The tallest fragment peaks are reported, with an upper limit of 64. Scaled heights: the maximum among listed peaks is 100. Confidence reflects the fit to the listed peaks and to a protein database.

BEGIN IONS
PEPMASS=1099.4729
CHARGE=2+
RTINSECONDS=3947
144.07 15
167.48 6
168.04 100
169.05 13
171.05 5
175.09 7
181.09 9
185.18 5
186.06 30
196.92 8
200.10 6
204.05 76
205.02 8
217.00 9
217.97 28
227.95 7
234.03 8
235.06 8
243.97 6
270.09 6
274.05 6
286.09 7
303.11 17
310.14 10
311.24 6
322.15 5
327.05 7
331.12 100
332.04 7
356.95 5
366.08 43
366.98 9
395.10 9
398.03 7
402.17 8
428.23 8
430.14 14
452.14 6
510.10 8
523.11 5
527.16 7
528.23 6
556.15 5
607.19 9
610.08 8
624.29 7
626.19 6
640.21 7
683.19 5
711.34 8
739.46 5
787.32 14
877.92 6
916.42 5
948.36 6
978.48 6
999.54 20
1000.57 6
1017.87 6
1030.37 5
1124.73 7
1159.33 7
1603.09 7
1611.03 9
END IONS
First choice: C(cam)GLVPVLAENYENEGTGC(cam)TD
Confidence: 99%
Precursor mass error: +0.4 ppm; Bond coverage: 9 of 19; Observed mass: 2196.931 Da; Peptide ends: one end was not made by the enzyme; Order taken from the database: C1-G2, A8-E14, G15-T16, C18-D20
Annotation:
395.10  y3 +C(cam)TD
452.14  y4 +G
610.08  y6 +GT
217.97  b2 +C(cam)G
331.12  b3 +L
430.14  b4 +V
527.16  b5 +P
626.19  b6 +V
739.46  b7 +L
217.00  y2-18
200.10  b2-18
303.11  a3
402.17  a4
711.34  a7

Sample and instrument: Protease for the digest: trypsin. The fragmentation method was HCD. Fragment masses are of low resolution, good to about 0.5 m/z.